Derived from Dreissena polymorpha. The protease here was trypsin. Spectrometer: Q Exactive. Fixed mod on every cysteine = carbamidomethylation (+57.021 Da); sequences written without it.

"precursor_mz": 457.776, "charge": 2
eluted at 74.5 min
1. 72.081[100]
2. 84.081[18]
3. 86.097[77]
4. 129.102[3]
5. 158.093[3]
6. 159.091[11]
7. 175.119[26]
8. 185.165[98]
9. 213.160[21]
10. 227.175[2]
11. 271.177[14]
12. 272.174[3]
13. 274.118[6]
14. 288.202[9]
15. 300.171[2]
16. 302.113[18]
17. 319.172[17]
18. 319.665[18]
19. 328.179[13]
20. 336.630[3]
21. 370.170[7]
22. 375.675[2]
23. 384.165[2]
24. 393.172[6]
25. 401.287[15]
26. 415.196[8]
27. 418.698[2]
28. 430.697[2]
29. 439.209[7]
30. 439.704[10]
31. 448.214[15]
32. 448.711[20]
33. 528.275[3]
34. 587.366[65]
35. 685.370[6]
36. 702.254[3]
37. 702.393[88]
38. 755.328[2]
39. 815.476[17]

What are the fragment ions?
imm. V at 72.081 | a2 at 185.165 | y5 at 702.393 | imm. L/I at 86.097 | y4 at 587.366 | y1 at 175.119 | b2 at 213.160 | internal DW at 302.113 | y6 at 815.476 | y3 at 401.287 | y2-NH3 at 271.177 | imm. W at 159.091 | y2 at 288.202 | internal LDW at 415.196 | internal DW-CO at 274.118 | y5-NH3 at 685.370 | internal WI-CO at 272.174 | y1-NH3 at 158.093 | internal WI at 300.171 | internal II at 227.175

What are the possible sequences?
1. VLDWIIR	0.99

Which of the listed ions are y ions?
y1, y2, y3, y4, y5 and y6.

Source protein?
phosphoenolpyruvate carboxykinase (GTP) (DPMN_174514, A0A9D4E6I1), residues 556 to 562.